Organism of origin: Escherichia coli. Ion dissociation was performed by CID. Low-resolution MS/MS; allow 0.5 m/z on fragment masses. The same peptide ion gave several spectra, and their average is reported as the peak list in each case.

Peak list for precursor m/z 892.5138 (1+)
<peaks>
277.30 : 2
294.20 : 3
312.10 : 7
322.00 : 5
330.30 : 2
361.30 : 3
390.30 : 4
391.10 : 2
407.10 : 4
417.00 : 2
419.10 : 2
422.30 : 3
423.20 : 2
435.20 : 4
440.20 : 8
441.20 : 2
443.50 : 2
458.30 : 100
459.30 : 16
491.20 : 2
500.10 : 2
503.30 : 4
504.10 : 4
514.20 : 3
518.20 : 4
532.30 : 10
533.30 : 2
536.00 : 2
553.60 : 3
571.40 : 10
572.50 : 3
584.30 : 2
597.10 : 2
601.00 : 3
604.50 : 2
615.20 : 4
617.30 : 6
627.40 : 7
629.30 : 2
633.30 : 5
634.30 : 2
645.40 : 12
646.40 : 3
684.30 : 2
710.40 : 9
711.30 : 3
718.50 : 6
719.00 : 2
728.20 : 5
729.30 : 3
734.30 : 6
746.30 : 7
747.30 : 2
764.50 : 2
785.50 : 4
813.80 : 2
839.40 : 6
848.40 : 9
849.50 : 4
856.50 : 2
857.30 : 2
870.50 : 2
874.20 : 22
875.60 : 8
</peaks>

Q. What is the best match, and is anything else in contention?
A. TGYLPITK
Reliability: 99%

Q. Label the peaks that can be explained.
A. y4 = 458.30; y5 +L = 571.40; b5 = 532.30; b6 +I = 645.40; y4-18 = 440.20; y4-18 13C = 441.20; y4 13C = 459.30; b5 13C = 533.30; y5 13C = 572.50; b6 13C = 646.40

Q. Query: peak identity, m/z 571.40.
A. The ion at m/z 571.40 is y5, corresponding to the last 5 residues (LPITK), charge 1+.